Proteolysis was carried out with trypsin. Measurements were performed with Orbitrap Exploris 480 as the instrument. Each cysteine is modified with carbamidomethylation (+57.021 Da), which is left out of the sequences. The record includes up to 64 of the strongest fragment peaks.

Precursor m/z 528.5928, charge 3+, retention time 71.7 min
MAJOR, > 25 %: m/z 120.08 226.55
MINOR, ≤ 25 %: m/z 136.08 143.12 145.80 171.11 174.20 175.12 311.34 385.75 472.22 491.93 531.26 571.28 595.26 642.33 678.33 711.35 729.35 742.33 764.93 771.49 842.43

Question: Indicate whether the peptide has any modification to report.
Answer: Yes. On the peptide: oxidation on M11.

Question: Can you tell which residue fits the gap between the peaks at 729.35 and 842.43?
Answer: For a gap of 113.08, the match is leucine or isoleucine (L/I), with residue mass 113.08.

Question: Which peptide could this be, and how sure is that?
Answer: ARDEVASLFSM[Oxidation]WR - secure

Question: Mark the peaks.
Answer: y1 at 175.12, y4 at 595.26, y5 at 742.33, b4 at 472.22, b5 at 571.28, b7 at 729.35, b8 at 842.43, y4-CH4SO at 531.26, y5-CH4SO at 678.33, b7-H2O at 711.35, imm. F at 120.08

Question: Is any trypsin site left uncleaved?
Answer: The number of missed sites is 1: after R2.

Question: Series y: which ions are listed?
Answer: y1, y4 and y5.

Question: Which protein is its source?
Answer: Proteasome subunit alpha type (FOMPIDRAFT_1022685, S8FND5, Fomitopsis schrenkii), residues 92 to 104.

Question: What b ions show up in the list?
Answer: b4, b5, b7 and b8.